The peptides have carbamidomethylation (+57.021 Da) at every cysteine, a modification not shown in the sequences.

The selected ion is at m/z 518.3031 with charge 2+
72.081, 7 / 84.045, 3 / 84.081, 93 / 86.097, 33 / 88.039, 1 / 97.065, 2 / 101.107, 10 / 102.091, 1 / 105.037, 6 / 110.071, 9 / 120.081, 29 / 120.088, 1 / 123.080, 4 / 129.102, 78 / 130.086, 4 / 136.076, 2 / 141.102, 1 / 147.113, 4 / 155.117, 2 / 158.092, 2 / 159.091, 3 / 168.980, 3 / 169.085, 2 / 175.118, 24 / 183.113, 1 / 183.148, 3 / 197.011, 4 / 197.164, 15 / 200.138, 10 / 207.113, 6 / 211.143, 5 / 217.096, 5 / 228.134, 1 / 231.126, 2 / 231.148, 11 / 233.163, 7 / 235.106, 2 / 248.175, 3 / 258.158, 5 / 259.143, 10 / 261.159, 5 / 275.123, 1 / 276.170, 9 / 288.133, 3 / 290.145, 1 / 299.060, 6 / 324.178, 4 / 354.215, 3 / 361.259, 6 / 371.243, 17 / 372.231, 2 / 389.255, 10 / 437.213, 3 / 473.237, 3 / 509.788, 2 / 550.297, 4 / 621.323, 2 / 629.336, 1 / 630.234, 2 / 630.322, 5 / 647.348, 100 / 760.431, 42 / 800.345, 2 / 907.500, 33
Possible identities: {"KFLPLFDR": 0.99}
Modified residues: none
Elemental formula: C51H78N12O11
Calculated mass: 1034.5913 Da
Precursor mass error: +0.3 ppm
Backbone bonds with an ion: 7 of 7
Order not fixed by the main ion series: none
Annotated peaks:
immonium K-NH3 84.081
immonium L/I 86.097
immonium D 88.039
a1 101.107
immonium F 120.081
y1-NH3 158.092
y1 175.118
int LP-CO 183.148
int LP 211.143
int FL-CO 233.163
a2 248.175
b2-H2O 258.158
b2-NH3 259.143
int FL 261.159
b2 276.170
y2 290.145
y5 2+ 324.178
a3 361.259
b3-H2O 371.243
b3-NH3 372.231
b3 389.255
y3 437.213
int PLFD 473.237
p-NH3 2+ 509.788
y4 550.297
y5-H2O 629.336
y5-NH3 630.322
y5 647.348
y6 760.431
y7 907.500

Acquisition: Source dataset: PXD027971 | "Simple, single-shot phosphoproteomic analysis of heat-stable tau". The study covers Macaca mulatta and Rattus norvegicus. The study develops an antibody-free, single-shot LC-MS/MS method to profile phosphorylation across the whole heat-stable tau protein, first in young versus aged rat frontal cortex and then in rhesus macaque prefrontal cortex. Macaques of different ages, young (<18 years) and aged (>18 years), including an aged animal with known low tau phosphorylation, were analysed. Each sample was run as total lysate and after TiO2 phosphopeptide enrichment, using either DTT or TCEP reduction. Experimental condition: material: dorsolateral prefrontal cortex; time: 15.5 years of age; age group: young; extract: heat-stable fraction, total lysate (unenriched). Peptides were produced with trypsin as the protease. Mass spectrometer: Q Exactive.